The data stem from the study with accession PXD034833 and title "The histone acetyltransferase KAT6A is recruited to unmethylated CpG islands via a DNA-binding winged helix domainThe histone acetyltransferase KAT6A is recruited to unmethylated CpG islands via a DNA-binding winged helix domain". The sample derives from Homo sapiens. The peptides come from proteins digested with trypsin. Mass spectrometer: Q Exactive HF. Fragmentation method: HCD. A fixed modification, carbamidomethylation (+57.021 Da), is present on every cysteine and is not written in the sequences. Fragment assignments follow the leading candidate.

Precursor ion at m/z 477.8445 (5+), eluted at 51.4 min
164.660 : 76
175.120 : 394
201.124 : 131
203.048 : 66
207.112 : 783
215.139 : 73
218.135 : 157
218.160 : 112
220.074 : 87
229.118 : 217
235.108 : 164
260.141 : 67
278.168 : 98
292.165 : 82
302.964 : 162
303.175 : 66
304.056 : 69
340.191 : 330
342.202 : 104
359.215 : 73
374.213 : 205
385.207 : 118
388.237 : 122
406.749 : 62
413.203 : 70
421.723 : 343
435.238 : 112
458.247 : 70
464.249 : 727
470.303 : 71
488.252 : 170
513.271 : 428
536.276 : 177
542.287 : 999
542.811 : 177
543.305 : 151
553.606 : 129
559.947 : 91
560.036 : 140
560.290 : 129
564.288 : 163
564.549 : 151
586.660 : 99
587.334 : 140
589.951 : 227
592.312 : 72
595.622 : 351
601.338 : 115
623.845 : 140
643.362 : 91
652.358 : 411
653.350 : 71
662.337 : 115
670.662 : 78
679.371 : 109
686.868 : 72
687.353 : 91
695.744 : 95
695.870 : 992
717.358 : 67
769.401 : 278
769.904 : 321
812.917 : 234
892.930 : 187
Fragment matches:
  175.120 y1
  388.237 y3
  679.371 y6
  340.191 y6++
  421.723 y7++
  623.845 y10++
  652.358 y11++
  435.238 y11+++
  695.870 y12++
  464.249 y12+++
  769.401 y13++
  513.271 y13+++
  812.917 y14++
  542.287 y14+++
  892.930 y15++
  595.622 y15+++
  260.141 b2
  359.215 b3
  488.252 b4
  601.338 b5
  662.337 y6-NH3
  413.203 y7-NH3++
  686.868 y12-H2O++
  687.353 y12-NH3++
  292.165 b5-H2O++
  201.124 int VE-CO
  207.112 int SF-CO
  229.118 int VE
  235.108 int SF
  342.202 int VEL
  769.904 y13++ 13C
Proposed sequence: MKVELCSFSGYKIYPGHGRR
Confidence: confident
PTMs: only the fixed ones | Molecular formula: C106H165N31O28S2 | Theoretical neutral mass: 2384.1882 Da | Mass error: -0.9 ppm | Protein match: Large ribosomal subunit protein eL24 (RPL24, P83731) | Location: 1-20